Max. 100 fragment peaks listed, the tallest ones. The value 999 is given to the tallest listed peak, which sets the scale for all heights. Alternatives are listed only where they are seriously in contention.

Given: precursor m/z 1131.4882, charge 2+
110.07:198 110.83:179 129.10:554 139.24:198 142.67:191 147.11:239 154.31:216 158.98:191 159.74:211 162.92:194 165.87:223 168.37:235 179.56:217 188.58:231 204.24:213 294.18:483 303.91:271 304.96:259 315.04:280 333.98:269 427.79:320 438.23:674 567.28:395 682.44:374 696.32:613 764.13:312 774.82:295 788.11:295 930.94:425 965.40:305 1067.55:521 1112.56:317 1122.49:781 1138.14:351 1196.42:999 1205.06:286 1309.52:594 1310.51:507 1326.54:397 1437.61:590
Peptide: C(pyrocam)EEGHREEGELKEEEGSFK, medium, 70%; none of these, very low, 30%
Fragment assignments: imm(H) (110.07), y1-18 (129.10), y1 (147.11), y2 (294.18), y4 (438.23), y5 (567.28), y6 (696.32), b13-18^2 (774.82), y16^2 (930.94), parent-18^2 (1122.49), b10 (1196.42), b11 (1309.52), b12 (1437.61)

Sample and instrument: The sample derives from Prevotella intermedia ATCC 25611 = DSM 20706. Sample details: strain: ATCC 25611; medium: brain-heart infusion and tryptic soy broth with hemin, vitamin K and cysteine; time: 24 h growth. The proteins had been digested by trypsin. Mass spectrometer used: Orbitrap Fusion Lumos.